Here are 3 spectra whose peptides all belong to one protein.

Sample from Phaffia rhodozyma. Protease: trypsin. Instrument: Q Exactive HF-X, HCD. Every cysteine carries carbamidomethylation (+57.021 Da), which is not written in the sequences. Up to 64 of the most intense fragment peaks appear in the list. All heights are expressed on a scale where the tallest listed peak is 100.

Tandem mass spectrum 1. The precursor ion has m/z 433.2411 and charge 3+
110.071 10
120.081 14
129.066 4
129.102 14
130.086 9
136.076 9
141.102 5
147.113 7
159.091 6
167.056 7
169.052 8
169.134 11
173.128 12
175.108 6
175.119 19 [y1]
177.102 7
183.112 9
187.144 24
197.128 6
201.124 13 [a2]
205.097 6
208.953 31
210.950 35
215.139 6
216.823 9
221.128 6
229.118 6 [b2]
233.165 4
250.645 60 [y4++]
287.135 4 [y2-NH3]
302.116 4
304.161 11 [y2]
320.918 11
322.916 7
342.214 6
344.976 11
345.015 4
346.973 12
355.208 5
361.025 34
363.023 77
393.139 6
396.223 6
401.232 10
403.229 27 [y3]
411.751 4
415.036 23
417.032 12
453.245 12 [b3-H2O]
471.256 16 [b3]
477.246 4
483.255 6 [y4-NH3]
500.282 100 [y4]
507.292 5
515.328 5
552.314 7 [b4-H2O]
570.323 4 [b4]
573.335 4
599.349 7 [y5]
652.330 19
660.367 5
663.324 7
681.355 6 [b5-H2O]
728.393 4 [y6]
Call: EVK(+114.04)VEVPVER (prob. 99%)

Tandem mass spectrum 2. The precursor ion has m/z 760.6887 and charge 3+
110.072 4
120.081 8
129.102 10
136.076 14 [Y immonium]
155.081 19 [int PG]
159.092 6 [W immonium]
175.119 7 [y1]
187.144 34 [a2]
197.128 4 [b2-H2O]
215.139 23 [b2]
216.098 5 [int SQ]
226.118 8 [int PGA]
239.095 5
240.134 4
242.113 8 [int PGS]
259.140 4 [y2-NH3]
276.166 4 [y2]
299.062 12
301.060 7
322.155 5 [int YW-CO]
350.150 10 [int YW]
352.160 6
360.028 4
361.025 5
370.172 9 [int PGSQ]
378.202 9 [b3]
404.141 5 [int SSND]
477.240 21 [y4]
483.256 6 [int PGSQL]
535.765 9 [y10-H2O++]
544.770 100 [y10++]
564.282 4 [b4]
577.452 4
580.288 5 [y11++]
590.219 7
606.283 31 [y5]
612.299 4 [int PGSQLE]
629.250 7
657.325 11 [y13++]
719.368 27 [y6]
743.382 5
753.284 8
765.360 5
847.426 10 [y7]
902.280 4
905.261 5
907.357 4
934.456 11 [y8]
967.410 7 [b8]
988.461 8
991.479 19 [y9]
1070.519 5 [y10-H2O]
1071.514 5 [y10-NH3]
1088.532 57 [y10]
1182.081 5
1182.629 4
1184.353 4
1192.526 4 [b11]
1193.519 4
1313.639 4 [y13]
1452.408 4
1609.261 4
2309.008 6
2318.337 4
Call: TIYWSSNDPGAPGSQLESNTR (prob. 99%)

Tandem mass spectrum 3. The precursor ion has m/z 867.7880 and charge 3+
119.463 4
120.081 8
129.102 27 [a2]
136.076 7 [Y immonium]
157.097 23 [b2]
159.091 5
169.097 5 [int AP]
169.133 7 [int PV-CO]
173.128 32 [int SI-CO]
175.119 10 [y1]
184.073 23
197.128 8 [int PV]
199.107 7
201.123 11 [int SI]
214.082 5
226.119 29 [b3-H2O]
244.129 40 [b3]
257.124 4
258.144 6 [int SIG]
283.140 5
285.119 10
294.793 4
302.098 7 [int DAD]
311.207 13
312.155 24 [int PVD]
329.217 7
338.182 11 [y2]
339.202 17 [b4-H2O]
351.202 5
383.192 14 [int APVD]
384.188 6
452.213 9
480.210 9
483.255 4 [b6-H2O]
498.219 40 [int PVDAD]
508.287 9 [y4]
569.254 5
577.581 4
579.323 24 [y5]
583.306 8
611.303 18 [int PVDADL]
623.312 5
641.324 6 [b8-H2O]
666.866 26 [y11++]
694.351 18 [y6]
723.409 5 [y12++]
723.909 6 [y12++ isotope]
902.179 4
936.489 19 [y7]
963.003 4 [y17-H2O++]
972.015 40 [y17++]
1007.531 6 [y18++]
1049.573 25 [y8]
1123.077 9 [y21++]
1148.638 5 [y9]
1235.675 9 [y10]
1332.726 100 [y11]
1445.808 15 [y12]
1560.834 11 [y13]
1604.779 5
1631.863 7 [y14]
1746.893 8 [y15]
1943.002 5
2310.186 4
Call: GVSIGSSAPVDADLPSVLK(+114.04)DAGLYR (prob. 99%)

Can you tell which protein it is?
Pleckstrin homology-like domain (A0A0F7SMT2).